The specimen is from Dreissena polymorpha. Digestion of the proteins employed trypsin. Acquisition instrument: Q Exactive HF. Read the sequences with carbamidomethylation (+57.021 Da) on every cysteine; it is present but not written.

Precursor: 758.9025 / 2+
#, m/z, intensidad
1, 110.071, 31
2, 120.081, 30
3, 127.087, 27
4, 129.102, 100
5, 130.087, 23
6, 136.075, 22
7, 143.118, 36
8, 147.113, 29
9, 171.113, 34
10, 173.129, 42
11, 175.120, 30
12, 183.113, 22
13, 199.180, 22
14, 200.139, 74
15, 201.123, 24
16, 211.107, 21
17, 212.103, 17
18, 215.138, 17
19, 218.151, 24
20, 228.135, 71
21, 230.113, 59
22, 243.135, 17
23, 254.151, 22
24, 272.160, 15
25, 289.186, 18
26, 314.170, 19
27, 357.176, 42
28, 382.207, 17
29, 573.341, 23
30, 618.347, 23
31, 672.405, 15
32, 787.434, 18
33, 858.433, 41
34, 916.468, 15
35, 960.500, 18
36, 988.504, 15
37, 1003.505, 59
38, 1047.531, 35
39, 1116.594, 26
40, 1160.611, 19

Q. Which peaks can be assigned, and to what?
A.
* 129.10 = y1-H2O
* 130.09 = y1-NH3
* 147.11 = y1
* 200.14 = a2
* 201.12 = y2-NH3
* 211.11 = b2-NH3
* 218.15 = y2
* 228.14 = b2
* 357.18 = b3
* 618.35 = y6
* 960.50 = y9
* 1047.53 = y10
* 1160.61 = y11

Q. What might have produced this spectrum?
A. {"NLELSNEVGELTAK": "90%"}
Probably co-isolated: GLTQISEDVGNLAAK (2+, m/z 758.40): b2 171.11, b3 272.16, y3 289.19, y7 672.41, y8 787.43, y9 916.47, y10 1003.51, y11 1116.59